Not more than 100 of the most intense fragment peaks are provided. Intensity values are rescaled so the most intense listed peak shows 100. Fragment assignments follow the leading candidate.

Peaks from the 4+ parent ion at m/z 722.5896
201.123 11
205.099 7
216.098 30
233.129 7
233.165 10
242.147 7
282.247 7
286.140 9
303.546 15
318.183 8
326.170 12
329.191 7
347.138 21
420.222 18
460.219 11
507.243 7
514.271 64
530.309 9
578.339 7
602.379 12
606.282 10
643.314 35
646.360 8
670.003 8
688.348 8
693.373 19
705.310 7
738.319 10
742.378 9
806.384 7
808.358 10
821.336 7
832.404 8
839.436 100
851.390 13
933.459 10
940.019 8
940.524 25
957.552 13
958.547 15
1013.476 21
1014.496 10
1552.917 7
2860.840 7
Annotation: int GF 205.099, b2 216.098, int PVE 326.170, b3 347.138, y7++ 420.222, b4 460.219, y8++ 507.243, y4 514.271, y5 643.314, b6 738.319, y6 742.378, y7 839.436, b7 851.390, y8 1013.476
Assignment: SQMIYDIIDNSQGFYVC[+71.0371]PVEPQNR
Assignment confidence: probable
Bonds covered: 10 of 23
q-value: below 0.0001
Protein's organism: Bos taurus
Neutral mass: 2886.329 Da

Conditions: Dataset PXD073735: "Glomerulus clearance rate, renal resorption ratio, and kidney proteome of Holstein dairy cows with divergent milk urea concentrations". The sample was obtained from Bos taurus. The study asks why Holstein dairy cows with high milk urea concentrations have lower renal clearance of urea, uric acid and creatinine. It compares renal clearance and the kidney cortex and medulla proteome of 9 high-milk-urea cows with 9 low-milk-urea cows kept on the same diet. The sample: strain: German Holstein; material: kidney cortex and medulla; medium: total mixed ration, 15% crude protein. Proteolysis was carried out with trypsin. MS used: Q Exactive HF.